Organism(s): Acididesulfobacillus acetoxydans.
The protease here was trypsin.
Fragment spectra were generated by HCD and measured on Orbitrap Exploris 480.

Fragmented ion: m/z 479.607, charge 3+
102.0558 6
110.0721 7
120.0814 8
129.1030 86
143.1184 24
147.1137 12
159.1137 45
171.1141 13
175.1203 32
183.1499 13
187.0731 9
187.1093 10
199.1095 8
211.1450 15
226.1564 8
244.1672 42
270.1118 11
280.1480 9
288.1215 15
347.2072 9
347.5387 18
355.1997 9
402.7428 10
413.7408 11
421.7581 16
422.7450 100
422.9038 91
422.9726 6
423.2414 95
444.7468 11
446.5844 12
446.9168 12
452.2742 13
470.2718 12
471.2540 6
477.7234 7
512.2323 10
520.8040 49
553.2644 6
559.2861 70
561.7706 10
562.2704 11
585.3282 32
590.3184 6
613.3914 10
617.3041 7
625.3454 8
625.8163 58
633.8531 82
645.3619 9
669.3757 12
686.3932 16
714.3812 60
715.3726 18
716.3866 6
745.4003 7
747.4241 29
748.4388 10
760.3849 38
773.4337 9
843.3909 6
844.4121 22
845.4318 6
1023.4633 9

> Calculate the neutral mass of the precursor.
The neutral mass is 1435.799 Da, from (m/z − 1.00728) × 3.

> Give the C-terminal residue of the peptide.
R, that is, arginine.

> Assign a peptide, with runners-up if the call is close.
VAPEHVSSSVLRR
Estimated confidence: 0.99

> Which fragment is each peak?
102.0558 -> E immonium, 110.0721 -> H immonium, 143.1184 -> a2, 171.1141 -> b2, 175.1203 -> y1, 402.7428 -> y7++, 422.9038 -> y11+++, 423.2414 -> y11+++ isotope, 446.5844 -> y12+++, 446.9168 -> y12+++ isotope, 452.2742 -> y8++, 520.8040 -> y9++, 585.3282 -> y10++, 613.3914 -> y5-NH3, 625.3454 -> y11-NH3++, 633.8531 -> y11++, 669.3757 -> y12++